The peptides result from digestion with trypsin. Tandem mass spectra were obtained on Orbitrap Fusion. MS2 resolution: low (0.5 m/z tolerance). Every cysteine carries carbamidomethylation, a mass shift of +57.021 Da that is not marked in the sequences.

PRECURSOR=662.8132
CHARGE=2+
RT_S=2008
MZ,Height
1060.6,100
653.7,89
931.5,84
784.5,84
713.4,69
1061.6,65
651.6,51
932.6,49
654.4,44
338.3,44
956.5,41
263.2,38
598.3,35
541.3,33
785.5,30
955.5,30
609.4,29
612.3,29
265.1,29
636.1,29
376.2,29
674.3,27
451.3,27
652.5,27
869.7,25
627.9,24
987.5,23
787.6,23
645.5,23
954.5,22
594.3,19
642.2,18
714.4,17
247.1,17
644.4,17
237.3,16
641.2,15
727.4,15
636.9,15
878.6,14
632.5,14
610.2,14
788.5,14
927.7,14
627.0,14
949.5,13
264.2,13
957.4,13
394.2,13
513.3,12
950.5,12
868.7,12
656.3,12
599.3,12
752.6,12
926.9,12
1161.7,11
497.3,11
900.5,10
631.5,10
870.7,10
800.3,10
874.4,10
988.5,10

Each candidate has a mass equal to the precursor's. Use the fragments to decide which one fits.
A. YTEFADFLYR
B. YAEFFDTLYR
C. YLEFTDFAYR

A, sequence YTEFADFLYR.

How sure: 99%
Assignments:
  237.3 a2
  247.1 b2-H2O
  265.1 b2
  338.3 y2
  376.2 b3-H2O
  394.2 b3
  451.3 y3
  513.3 a4
  541.3 b4
  594.3 b5-H2O
  598.3 y4
  599.3 y4 13C
  612.3 b5
  653.7 precursor-H2O²⁺
  713.4 y5
  714.4 y5 13C
  727.4 b6
  784.5 y6
  785.5 y6 13C
  874.4 b7
  931.5 y7
  932.6 y7 13C
  987.5 b8
  988.5 b8 13C
  1060.6 y8
  1061.6 y8 13C
  1161.7 y9